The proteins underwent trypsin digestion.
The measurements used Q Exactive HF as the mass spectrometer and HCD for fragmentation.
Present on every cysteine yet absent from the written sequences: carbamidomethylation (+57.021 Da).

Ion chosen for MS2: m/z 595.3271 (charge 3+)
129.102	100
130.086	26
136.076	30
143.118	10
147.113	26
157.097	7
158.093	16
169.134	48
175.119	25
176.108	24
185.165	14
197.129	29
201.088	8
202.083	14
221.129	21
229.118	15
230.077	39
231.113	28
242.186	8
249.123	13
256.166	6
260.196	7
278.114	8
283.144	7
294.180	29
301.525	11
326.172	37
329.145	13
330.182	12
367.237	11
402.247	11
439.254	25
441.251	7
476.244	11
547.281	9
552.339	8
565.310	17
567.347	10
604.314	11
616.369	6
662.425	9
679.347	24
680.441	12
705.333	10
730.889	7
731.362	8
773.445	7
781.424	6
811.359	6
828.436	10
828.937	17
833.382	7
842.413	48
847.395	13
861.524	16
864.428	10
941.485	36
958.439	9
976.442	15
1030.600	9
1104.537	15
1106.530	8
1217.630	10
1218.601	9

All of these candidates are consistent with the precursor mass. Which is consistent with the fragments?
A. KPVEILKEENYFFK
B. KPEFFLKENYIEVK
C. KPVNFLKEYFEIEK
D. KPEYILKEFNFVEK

A
The b and y ion matches total 12 for A, 2 for B, 2 for C and 2 for D.

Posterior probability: 0.99
Peak identities:
y1-H2O	129.102
int. PVE	326.172
immonium Y	136.076
y2	294.180
y1-NH3	130.086
y1	147.113
int. PVEI	439.254
y3²⁺	221.129
y13²⁺+i	828.937
y7	976.442
y8	1104.537
y6	847.395
b6	680.441
y4	604.314
y13²⁺	828.436
b5	567.347
y9	1217.630
b6-H2O	662.425
y7-H2O	958.439
int. PVEIL	552.339
y3	441.251